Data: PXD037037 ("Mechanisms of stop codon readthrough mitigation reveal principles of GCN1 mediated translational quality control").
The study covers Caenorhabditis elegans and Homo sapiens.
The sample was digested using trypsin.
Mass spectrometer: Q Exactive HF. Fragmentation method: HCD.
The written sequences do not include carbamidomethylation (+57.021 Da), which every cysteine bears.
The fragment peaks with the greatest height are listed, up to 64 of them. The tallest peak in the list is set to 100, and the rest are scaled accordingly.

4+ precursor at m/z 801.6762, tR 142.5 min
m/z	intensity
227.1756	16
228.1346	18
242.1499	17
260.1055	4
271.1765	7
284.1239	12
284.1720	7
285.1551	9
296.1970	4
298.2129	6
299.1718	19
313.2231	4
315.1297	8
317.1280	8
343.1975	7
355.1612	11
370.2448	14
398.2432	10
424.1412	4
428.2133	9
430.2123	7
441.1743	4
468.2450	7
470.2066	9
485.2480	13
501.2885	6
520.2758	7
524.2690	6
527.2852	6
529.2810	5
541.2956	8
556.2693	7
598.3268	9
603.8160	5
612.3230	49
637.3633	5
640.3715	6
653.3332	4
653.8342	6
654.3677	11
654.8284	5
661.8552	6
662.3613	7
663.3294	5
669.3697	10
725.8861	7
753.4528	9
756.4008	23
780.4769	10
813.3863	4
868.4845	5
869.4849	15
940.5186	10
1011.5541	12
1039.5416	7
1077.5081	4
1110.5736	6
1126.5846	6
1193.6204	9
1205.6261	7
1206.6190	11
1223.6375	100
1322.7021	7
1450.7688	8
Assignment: IIAENLVDNGATLQMGIGAVPDAALSALSNHK (secure, 99%)
Modified residues: none; Formula: C138H231N39O46S; Calculated monoisotopic mass: 3202.6656 Da; Precursor error: +3.1 ppm; Share of listed intensity explained: 79%; Bond coverage: 19 of 31; Protein match: Acetyl-CoA hydrolase (acer-1, Q18599); Position in protein: 234-265; Protein's organism: Caenorhabditis elegans; Order not fixed by the main ion series: E4-N5, L6-V7, N9-G10, T12-I17, G18-A19, S29-N30, H31-K32
Explained peaks:
227.1756	16	b2
228.1346	18	internal-NL
242.1499	17	internal-LQ
260.1055	4	internal-QM
271.1765	7	?
284.1239	12	internal-PDA
284.1720	7	y2
285.1551	9	?
296.1970	4	?
298.2129	6	b3
299.1718	19	internal-GIGA
313.2231	4	?
315.1297	8	internal-AEN
317.1280	8	internal-QMG
343.1975	7	internal-TLQ
355.1612	11	internal-PDAA
370.2448	14	?
398.2432	10	?
424.1412	4	?
428.2133	9	internal-IAEN
430.2123	7	internal-LQMG
441.1743	4	?
468.2450	7	internal-PDAAL
470.2066	9	?
485.2480	13	y4
501.2885	6	?
520.2758	7	?
524.2690	6	b5-NH3
527.2852	6	?
529.2810	5	?
541.2956	8	b5
556.2693	7	?
598.3268	9	y5
603.8160	5	y12-NH3++
612.3230	49	y12++
637.3633	5	b6-NH3
640.3715	6	?
653.3332	4	y13-NH3++
653.8342	6	y13-NH3++ 13C
654.3677	11	?
654.8284	5	?
661.8552	6	y13++
662.3613	7	y13++ 13C
663.3294	5	?
669.3697	10	y6
725.8861	7	y15++
753.4528	9	b7
756.4008	23	y7
780.4769	10	?
813.3863	4	?
868.4845	5	b8
869.4849	15	y8
940.5186	10	y9
1011.5541	12	y10
1039.5416	7	b10
1077.5081	4	?
1110.5736	6	b11
1126.5846	6	y11
1193.6204	9	b12-H2O
1205.6261	7	y12-H2O
1206.6190	11	y12-NH3
1223.6375	100	y12
1322.7021	7	y13
1450.7688	8	y15